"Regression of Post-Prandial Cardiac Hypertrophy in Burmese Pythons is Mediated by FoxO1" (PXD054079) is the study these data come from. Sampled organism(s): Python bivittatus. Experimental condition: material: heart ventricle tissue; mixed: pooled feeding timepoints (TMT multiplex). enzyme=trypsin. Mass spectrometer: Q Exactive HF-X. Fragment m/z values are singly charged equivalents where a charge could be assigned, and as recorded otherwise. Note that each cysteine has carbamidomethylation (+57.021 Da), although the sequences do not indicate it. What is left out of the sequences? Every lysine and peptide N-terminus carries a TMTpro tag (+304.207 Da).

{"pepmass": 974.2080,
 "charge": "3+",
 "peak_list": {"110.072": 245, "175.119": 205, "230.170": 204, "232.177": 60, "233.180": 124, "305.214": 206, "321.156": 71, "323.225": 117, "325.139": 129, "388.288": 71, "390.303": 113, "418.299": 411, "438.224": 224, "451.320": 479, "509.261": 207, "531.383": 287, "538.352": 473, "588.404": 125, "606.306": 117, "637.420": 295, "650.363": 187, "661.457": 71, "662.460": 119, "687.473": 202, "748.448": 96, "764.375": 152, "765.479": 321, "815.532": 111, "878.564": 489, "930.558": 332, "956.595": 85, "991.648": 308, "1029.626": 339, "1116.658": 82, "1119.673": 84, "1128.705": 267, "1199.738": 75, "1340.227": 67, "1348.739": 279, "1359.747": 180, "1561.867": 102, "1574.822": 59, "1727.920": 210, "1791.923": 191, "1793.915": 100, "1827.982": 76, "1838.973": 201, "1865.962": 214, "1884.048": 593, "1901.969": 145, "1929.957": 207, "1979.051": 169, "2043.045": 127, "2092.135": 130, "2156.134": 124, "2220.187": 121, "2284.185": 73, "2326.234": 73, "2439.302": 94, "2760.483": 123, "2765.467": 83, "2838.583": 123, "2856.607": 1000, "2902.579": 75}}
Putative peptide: LIGVQDVSQDSQM(+15.99)AHLLQVSK
Confidence: confident, 99%
PTMs: oxidation on M13; Chemical formula: C114[13C]14H216N30[15N]4O40S; Calculated mass: 2919.5985 Da; Mass error: +1.3 ppm; Matched intensity: 58%; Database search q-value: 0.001; From protein: Nebulin-related-anchoring protein (NRAP, A0A9F2R2M4); Position in protein: 244-264
Peak annotations: y5+ (878.564) | y1+ (451.320) | y2+ (538.352) | b1+ (418.299) | b7+ (1029.626) | b6+ (930.558) | y4+ (765.479) | y6+ (991.648) | y3+ (637.420) | b2+ (531.383) | y7+ (1128.705) | H immonium (110.072) | b15-CH4SO+ (1865.962) | b15+ (1929.957) | tag ion (305.214) | b4+ (687.473) | b10+ (1359.747) | b16-CH4SO+ (1979.051) | a15+ (1901.969) | b17-CH4SO+ (2092.135) | b16+ (2043.045) | b3+ (588.404) | b17+ (2156.134) | b18-CH4SO+ (2220.187) | a1+ (390.303) | b5+ (815.532) | y11+ (1561.867) | y4-NH3+ (748.448) | y20-CH4SO+ (2439.302) | b8+ (1116.658) | y14-CH4SO+ (1827.982) | y8+ (1199.738) | y19-CH4SO+ (2326.234) | b18+ (2284.185) | b12+ (1574.822)